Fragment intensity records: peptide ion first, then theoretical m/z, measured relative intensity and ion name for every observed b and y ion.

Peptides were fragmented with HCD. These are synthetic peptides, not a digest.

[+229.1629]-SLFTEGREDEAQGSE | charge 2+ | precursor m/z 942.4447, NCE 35
148.060 150 y(1)
235.092 130 y(2)
292.114 40 y(3)
317.202 619 b(1)
420.173 70 y(4)
430.286 460 b(2)
491.210 30 y(5)
510.787 120 b(7)²⁺
575.309 70 b(8)²⁺
577.355 400 b(3)
620.252 10 y(6)
632.822 999 b(9)²⁺
678.402 240 b(4)
697.344 380 b(10)²⁺
732.862 140 b(11)²⁺
796.891 410 b(12)²⁺
807.445 420 b(5)
825.402 220 b(13)²⁺
864.466 110 b(6)
868.918 210 b(14)²⁺
1020.423 20 y(9)
1077.444 420 y(10)
1149.610 20 b(8)
1206.487 100 y(11)
1264.637 80 b(9)
1307.535 220 y(12)
1393.680 60 b(10)
1454.603 220 y(13)
1464.717 50 b(11)
1567.687 140 y(14)
1592.775 30 b(12)

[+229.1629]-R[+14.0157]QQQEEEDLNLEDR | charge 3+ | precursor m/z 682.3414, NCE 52
175.119 999 y(1)
200.647 110 b(1)²⁺
264.676 100 b(2)²⁺
290.146 320 y(2)
328.706 90 b(3)²⁺
392.735 90 b(4)²⁺
400.287 70 b(1)
419.188 100 y(3)
457.256 140 b(5)²⁺
521.778 140 b(6)²⁺
528.346 40 b(2)
532.273 90 y(4)
586.299 110 b(7)²⁺
643.812 220 b(8)²⁺
646.315 90 y(5)
656.404 60 b(3)
759.400 190 y(6)
874.427 40 y(7)

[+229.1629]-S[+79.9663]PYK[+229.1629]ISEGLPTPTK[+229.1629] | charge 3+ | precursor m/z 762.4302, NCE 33
287.692 200 y(3)²⁺
338.216 20 y(4)²⁺
376.276 170 y(1)
386.742 110 y(5)²⁺
397.169 539 b(1)
443.284 20 y(6)²⁺
477.323 40 y(2)
507.775 150 b(4)²⁺
564.317 140 b(5)²⁺
574.376 609 y(3)
607.833 30 b(6)²⁺
636.374 20 y(10)²⁺
657.285 10 b(3)
672.354 170 b(7)²⁺
675.424 110 y(4)
700.865 240 b(8)²⁺
757.407 829 b(9)²⁺
772.477 999 y(5)
815.003 30 y(11)²⁺
856.457 40 b(11)²⁺
885.561 30 y(6)
942.582 90 y(7)
945.061 500 y(13)²⁺
1071.625 20 y(8)
1158.657 40 y(9)
1271.741 20 y(10)
1513.807 20 b(9)

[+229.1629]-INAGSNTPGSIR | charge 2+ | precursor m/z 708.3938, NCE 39
175.119 999 y(1)
288.203 100 y(2)
343.254 689 b(1)
375.235 40 y(3)
432.257 50 y(4)
457.297 589 b(2)
528.334 240 b(3)
529.309 569 y(5)
585.356 230 b(4)
630.357 140 y(6)
672.388 300 b(5)
744.400 90 y(7)
786.431 529 b(6)
831.432 130 y(8)
887.478 500 b(7)
888.453 460 y(9)
959.490 270 y(10)
1041.553 70 b(9)
1073.533 839 y(11)
1128.585 120 b(10)

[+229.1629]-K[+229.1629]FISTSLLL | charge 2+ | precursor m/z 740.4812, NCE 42
132.102 30 y(1)
245.186 100 y(2)
467.810 430 b(4)²⁺
518.334 679 b(5)²⁺
561.850 999 b(6)²⁺
587.428 150 b(1)
618.392 100 b(7)²⁺
674.934 10 b(8)²⁺
734.497 90 b(2)
847.581 60 b(3)
934.613 50 b(4)
1035.660 50 b(5)
1122.692 80 b(6)
1235.776 10 b(7)

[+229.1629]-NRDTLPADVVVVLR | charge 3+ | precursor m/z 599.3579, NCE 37
175.119 360 y(1)
250.661 40 b(2)²⁺
288.203 40 y(2)
308.174 280 b(3)²⁺
344.213 10 b(1)
358.698 170 b(4)²⁺
387.271 80 y(3)
415.240 130 b(5)²⁺
463.766 110 b(6)²⁺
484.300 70 y(9)²⁺
486.340 200 y(4)
499.285 90 b(7)²⁺
500.314 10 b(2)
556.799 999 b(8)²⁺
585.408 240 y(5)
606.333 420 b(9)²⁺
615.341 20 b(3)
655.867 450 b(10)²⁺
684.477 360 y(6)
705.401 210 b(11)²⁺
716.389 50 b(4)
754.935 50 b(12)²⁺
799.504 230 y(7)
829.473 90 b(5)
870.541 200 y(8)
967.594 390 y(9)
1080.678 40 y(10)
1112.590 80 b(8)
1181.725 50 y(11)
1211.658 30 b(9)
1296.752 10 y(12)
1310.727 20 b(10)

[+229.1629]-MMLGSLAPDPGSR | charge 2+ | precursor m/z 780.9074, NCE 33
175.119 30 y(1)
361.211 50 b(1)
416.225 999 y(4)
492.251 60 b(2)
605.335 50 b(3)
662.357 20 b(4)
749.389 50 b(5)
862.473 50 b(6)
933.510 90 b(7)
956.480 20 y(10)
1145.590 200 b(9)
1200.604 10 y(12)

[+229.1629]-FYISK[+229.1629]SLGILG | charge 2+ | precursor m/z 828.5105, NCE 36
189.123 30 y(2)
377.239 200 b(1)
540.302 190 b(2)
549.342 110 b(5)²⁺
592.858 230 b(6)²⁺
640.395 30 y(10)²⁺
649.400 270 b(7)²⁺
653.386 120 b(3)
677.910 999 b(8)²⁺
734.452 549 b(9)²⁺
740.418 50 b(4)
790.994 240 b(10)²⁺
916.603 30 y(7)
1003.635 90 y(8)
1097.676 10 b(5)
1116.719 40 y(9)
1184.708 10 b(6)
1279.782 60 y(10)
1354.813 10 b(8)

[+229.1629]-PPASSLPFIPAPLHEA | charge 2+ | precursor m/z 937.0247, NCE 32
327.223 10 b(1)
356.156 809 y(3)
469.241 50 y(4)
495.313 40 b(3)
566.293 849 y(5)
582.345 50 b(4)
637.330 70 y(6)
669.377 150 b(5)
734.383 659 y(7)
782.461 759 b(6)
827.980 310 b(14)²⁺
847.467 60 y(8)
879.514 40 b(7)
892.501 360 b(15)²⁺
1026.582 460 b(8)
1091.588 90 y(10)
1139.666 999 b(9)
1236.719 20 b(10)
1307.756 350 b(11)
1517.893 90 b(13)
1546.826 20 y(15)